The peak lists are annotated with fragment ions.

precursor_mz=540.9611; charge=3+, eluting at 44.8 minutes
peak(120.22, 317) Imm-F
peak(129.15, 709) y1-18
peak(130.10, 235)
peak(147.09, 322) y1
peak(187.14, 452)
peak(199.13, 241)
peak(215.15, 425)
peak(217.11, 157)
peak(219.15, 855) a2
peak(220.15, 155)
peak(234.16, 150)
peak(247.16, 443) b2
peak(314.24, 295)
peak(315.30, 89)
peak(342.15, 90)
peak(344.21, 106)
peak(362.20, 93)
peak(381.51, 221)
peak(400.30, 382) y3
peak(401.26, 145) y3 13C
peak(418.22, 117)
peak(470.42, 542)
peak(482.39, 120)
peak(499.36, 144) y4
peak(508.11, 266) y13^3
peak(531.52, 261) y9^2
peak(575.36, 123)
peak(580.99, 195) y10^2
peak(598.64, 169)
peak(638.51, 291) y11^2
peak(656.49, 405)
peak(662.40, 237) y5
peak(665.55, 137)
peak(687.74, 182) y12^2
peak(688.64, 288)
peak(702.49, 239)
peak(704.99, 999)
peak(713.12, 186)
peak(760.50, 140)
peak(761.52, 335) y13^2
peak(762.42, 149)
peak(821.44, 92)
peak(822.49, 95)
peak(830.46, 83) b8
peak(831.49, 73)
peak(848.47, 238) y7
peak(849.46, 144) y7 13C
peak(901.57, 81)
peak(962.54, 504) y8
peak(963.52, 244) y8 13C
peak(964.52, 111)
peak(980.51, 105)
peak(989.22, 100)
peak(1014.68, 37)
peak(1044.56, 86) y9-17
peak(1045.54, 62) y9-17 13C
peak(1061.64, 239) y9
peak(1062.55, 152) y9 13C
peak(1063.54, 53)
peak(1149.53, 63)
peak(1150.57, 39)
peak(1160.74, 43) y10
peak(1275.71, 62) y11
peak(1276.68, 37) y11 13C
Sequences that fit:
* VFVDVVNGEYVPRK (confidence 99%)
Chemical formula: C75H117N19O21; Calculated monoisotopic mass: 1619.8671 Da; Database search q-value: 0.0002; Protein's organism: Mus musculus; Observed mass: 1619.861 Da; Residues whose order the peaks leave open: P12-R13

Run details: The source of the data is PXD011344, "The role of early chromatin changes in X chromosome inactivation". Sample origin: Mus musculus. Sample conditions: strain: TX1072 female embryonic stem cell line or derived clone; material: embryonic stem cell nuclear extract; extract: anti-FLAG immunoprecipitation, on-bead digest. The peptides come from proteins digested with trypsin. Precursors were fragmented using HCD; instrument: Orbitrap Fusion. Fragment m/z values are accurate only to about 0.5.